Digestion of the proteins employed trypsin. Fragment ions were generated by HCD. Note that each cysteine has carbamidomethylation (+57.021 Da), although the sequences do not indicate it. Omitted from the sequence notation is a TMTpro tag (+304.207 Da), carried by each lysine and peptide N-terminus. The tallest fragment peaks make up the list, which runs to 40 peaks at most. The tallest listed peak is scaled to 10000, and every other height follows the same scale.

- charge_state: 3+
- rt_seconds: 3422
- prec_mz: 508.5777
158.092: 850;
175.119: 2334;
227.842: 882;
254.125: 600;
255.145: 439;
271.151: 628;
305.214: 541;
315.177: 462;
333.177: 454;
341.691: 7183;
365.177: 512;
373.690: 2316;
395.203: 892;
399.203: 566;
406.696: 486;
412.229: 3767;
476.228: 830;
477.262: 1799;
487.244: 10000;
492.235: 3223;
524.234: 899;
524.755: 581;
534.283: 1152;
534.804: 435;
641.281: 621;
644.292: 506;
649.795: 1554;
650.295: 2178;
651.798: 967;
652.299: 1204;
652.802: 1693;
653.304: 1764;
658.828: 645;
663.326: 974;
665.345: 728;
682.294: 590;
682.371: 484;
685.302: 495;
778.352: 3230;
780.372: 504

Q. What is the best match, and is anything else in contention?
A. GDGEDNRPGM[Oxidation]R
Confidence: 98%
Lower-ranked matches: none close

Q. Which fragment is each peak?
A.
y(1)-NH3 158.092
y(1) 175.119
intact tag 305.214
y(3)-CH4SO 315.177
y(6)-CH4SO++ 341.691
y(6)-NH3++ 365.177
y(6)++ 373.690
y(4)-CH4SO 412.229
y(4) 476.228
b(2) 477.262
prec-CH4SO+++ 487.244
y(9)-CH4SO++ 492.235
y(9)++ 524.234
b(7)++ 524.755
b(3) 534.283
b(4) 663.326
y(6)-CH4SO 682.371
b(5) 778.352

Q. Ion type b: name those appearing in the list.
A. b2, b3, b4, b5 and b7.